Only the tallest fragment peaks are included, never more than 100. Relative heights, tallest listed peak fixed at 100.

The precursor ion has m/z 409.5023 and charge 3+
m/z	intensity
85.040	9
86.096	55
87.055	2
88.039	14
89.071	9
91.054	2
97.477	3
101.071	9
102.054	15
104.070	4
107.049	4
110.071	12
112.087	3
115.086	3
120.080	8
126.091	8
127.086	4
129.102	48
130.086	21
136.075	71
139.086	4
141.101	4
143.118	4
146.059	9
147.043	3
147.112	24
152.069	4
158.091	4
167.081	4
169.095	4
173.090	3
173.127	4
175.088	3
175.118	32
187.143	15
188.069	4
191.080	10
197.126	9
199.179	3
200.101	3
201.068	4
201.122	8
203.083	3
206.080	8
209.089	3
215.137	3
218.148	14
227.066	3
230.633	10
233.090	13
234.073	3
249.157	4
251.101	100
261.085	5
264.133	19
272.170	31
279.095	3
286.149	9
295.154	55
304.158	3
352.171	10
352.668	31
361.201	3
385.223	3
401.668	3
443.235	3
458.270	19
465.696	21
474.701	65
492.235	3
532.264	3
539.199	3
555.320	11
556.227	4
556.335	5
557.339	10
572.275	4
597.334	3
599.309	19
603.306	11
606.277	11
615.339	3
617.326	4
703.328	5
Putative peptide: DYEDDERER
Certainty: high, 99%
Modifications: none
Molecular formula: C48H71N15O23
Precursor error: +0.3 ppm
Bond coverage: 7 of 8
Protein match: Squalene epoxidase ERG1 (ERG1, P32476)
Protein positions: 136-144
Residues whose order the peaks leave open: E3-D4
Peaks accounted for: 175.118 (y1 +R), 304.158 (y2 +E), 230.633 (y3^2+ +R), 295.154 (y4^2+ +E), 352.668 (y5^2+ +D), 474.701 (y7^2+ +ED), 556.227 (y8^2+ +Y), 279.095 (b2 +DY), 158.091 (y1-NH3), 286.149 (y2-H2O), 443.235 (y3-NH3), 572.275 (y4-NH3), 401.668 (y6-NH3^2+), 465.696 (y7-H2O^2+), 261.085 (b2-H2O), 88.039 (a1), 251.101 (a2), 102.054 (immonium E), 112.087 (immonium R-NH3), 136.075 (immonium Y)

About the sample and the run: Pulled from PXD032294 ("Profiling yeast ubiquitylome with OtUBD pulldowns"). Species sampled: Saccharomyces cerevisiae. Proteolytic enzyme: trypsin. Mass spectrometer: Q Exactive.